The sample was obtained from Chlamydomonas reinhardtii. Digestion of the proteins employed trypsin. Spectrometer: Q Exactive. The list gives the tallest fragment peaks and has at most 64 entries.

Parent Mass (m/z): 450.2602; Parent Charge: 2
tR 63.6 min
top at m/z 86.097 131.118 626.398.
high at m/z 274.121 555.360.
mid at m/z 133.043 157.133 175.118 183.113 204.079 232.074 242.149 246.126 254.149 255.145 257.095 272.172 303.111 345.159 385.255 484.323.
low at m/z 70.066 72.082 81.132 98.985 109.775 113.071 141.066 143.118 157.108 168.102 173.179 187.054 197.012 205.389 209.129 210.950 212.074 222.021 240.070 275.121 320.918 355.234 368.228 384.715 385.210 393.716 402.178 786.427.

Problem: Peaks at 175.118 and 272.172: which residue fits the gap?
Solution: Delta = 97.054; match: proline (P) (residue mass 97.053).

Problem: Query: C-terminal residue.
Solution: R, that is, arginine.

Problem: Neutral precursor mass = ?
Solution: In daltons, 898.506, from (m/z − 1.00728) × 2.

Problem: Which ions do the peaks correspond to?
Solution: 70.066 (imm(P)) | 72.082 (imm(V)) | 86.097 (imm(L/I)) | 133.043 (imm(C(cam))) | 157.108 (y1-18) | 175.118 (y1) | 204.079 (int C(cam)A-28) | 232.074 (int C(cam)A) | 242.149 (int AAV) | 246.126 (a2) | 255.145 (y2-17) | 272.172 (y2) | 274.121 (b2) | 303.111 (int C(cam)AA) | 345.159 (b3) | 355.234 (int AAVL) | 368.228 (y3-17) | 385.255 (y3) | 393.716 (y7^2+) | 402.178 (int C(cam)AAV) | 484.323 (y4) | 555.360 (y5) | 626.398 (y6) | 786.427 (y7)

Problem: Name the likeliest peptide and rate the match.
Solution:
1. LC(cam)AAVLPR (confidence 0.99)

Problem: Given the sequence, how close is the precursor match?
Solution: The theoretical m/z is 450.2602, which gives an error of 0.0 ppm.

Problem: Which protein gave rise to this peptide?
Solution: Uncharacterized protein (CHLRE_03g179901v5, A0A2K3DXQ3), residues 196 to 203.

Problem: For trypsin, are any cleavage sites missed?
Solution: The peptide contains none.

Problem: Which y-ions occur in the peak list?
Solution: y1, y2, y3, y4, y5, y6 and y7.